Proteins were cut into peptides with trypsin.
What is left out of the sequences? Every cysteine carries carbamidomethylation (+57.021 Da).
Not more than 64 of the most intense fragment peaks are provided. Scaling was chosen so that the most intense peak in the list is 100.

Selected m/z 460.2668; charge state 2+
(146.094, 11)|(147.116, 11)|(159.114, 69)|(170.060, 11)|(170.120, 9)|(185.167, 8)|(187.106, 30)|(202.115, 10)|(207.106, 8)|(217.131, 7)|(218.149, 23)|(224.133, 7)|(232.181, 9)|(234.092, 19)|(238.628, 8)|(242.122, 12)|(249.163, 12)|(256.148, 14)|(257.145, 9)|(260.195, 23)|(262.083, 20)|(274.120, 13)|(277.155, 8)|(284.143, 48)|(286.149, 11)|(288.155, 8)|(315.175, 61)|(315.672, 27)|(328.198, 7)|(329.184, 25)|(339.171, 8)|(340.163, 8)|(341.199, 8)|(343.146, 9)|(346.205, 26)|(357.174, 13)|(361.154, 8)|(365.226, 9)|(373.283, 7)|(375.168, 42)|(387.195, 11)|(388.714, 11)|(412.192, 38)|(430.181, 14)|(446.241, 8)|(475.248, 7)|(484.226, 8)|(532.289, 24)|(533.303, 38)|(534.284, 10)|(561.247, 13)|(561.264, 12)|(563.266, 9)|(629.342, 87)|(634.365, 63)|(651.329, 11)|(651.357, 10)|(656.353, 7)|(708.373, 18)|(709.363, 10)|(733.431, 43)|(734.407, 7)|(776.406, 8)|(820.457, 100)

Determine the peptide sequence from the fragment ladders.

The precursor is at m/z 460.2668, its charge is 2+, and its neutral mass is 918.519 Da.

y series read C-terminus first; origin at water plus a proton (19.018):
y1 147.116: +128.098 = K
y2 260.195: +113.079 = L/I
y3 373.283: +113.088 = L/I
y4 533.303: +160.020 = C(+57.02)
y5 634.365: +101.062 = T
y6 733.431: +99.066 = V
y7 820.457: +87.026 = S
Remainder from the last y ion to MH+: 99.07 = V

Sequence matched: VSVTCLIK (theoretical mass 918.521 Da). Telling L from I takes more than these masses.

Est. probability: 99%
Assigned peaks: [(147.12, "y1"), (260.20, "y2"), (373.28, "y3"), (533.30, "y4"), (634.37, "y5"), (733.43, "y6"), (820.46, "y7"), (187.11, "b2"), (159.11, "a2"), (288.16, "int SVT"), (343.15, "int VTC-18"), (361.15, "int VTC"), (375.17, "int TCL")]